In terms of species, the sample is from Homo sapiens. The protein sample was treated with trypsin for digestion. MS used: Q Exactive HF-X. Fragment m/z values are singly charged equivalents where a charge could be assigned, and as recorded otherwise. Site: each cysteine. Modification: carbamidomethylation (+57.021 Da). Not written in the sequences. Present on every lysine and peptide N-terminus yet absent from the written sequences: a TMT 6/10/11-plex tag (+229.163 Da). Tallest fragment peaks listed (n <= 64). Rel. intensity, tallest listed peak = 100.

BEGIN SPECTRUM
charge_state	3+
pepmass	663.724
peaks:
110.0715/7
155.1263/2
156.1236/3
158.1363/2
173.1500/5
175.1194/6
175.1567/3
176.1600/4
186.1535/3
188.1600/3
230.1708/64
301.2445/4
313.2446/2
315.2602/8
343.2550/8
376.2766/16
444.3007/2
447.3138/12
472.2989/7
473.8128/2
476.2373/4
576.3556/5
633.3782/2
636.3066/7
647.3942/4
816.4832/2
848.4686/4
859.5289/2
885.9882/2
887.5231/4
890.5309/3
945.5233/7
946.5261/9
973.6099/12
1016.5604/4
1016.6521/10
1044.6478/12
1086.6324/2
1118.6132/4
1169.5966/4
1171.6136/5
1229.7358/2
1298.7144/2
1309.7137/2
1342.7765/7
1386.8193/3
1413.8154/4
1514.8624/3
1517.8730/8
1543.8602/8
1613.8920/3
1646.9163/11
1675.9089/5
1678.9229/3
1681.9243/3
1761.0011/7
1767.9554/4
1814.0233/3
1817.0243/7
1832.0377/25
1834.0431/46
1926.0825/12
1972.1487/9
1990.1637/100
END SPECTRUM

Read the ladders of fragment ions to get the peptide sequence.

The precursor is at m/z 663.724, its charge is 3+, and its neutral mass is 1988.150 Da.

Reading the y ions from the C-terminus, with water plus a proton (19.018) as the start:
y1 376.2766: +357.2588 = K(+229.16)
y2 447.3138: +71.0372 = A
y3 576.3556: +129.0418 = E
y4 647.3942: +71.0386 = A
y6 848.4686: +201.0744 = a mass that would fit N + S
y7 945.5233: +97.0547 = P
y8 1016.5604: +71.0371 = A
y(n) 1517.8730: +501.3126 = a stretch that the mass alone does not identify
y(n) 1646.9163: +129.0433 = E
Whole peptide (MH+) minus the last y ion: 342.24 = L/I with the terminal +229.16

Here is the b series, read from the N-terminus and starting from a proton (1.007):
b1 343.2550: +342.2477 = L/I with the terminal +229.16
b2 472.2989: +129.0439 = E
b(n) 973.6099: +501.3110 = a stretch that the mass alone does not identify
b(n) 1044.6478: +71.0379 = A
b(n) 1342.7765: +298.1287 = a stretch that the mass alone does not identify
b(n) 1413.8154: +71.0389 = A
b(n) 1613.8920: +200.0766 = a mass that would fit A + E
End of the b ladder to MH+ - H2O: 357.25 = K(+229.16)

Putting the steps together: LE(501.3110 Da)AP(201.0744 Da)AEAK. This is not a full sequence. Each L may be isoleucine.

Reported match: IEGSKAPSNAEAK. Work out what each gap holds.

Gap 501.3110 -> GSK(+229.16) (501.311)
Gap 201.0744 -> SN (201.075)
Calculated mass 1988.151 Da; observed 1988.150 Da.

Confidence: almost certain
Peak assignments: [(230.1708, "cleaved tag"), (315.2602, "a1"), (343.2550, "b1"), (376.2766, "y1"), (444.3007, "a2"), (447.3138, "y2"), (472.2989, "b2"), (576.3556, "y3"), (647.3942, "y4"), (848.4686, "y6"), (945.5233, "y7"), (973.6099, "b5"), (1016.5604, "y8"), (1016.6521, "a6"), (1044.6478, "b6"), (1342.7765, "b9"), (1413.8154, "b10"), (1517.8730, "y11"), (1613.8920, "b12"), (1646.9163, "y12")]